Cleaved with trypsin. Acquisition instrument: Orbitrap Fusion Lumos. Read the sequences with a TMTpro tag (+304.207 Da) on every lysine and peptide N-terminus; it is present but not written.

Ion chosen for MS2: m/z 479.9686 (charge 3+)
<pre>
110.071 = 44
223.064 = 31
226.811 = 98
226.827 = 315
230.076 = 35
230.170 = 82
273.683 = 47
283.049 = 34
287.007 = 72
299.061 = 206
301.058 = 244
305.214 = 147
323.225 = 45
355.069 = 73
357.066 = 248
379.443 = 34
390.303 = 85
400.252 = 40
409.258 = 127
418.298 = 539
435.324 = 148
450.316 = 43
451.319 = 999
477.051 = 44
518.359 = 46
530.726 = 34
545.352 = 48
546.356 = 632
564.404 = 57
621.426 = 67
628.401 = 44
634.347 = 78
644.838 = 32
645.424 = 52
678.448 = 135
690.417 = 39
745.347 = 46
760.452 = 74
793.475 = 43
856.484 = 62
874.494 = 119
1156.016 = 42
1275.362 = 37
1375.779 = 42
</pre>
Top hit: LQVDGGLK
Match confidence: high, 99%
Chemical formula: C52[13C]14H114N12[15N]4O18 | Calculated mass: 1436.8848 Da | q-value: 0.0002 | Measured neutral mass: 1436.884 Da
Fragment matches:
<pre>
110.071 = 44 [n/a]
223.064 = 31 [n/a]
226.811 = 98 [n/a]
226.827 = 315 [n/a]
230.076 = 35 [int DGG]
230.170 = 82 [n/a]
273.683 = 47 [n/a]
283.049 = 34 [n/a]
287.007 = 72 [n/a]
299.061 = 206 [n/a]
301.058 = 244 [n/a]
305.214 = 147 [cleaved tag]
323.225 = 45 [n/a]
355.069 = 73 [n/a]
357.066 = 248 [n/a]
379.443 = 34 [n/a]
390.303 = 85 [a1]
400.252 = 40 [n/a]
409.258 = 127 [n/a]
418.298 = 539 [b1]
435.324 = 148 [n/a]
450.316 = 43 [n/a]
451.319 = 999 [y1]
477.051 = 44 [n/a]
518.359 = 46 [a2]
530.726 = 34 [n/a]
545.352 = 48 [n/a]
546.356 = 632 [b2]
564.404 = 57 [y2]
621.426 = 67 [y3]
628.401 = 44 [b3-NH3]
634.347 = 78 [n/a]
644.838 = 32 [n/a]
645.424 = 52 [b3]
678.448 = 135 [y4]
690.417 = 39 [n/a]
745.347 = 46 [n/a]
760.452 = 74 [b4]
793.475 = 43 [y5]
856.484 = 62 [b6-H2O]
874.494 = 119 [b6]
1156.016 = 42 [n/a]
1275.362 = 37 [n/a]
1375.779 = 42 [n/a]
</pre>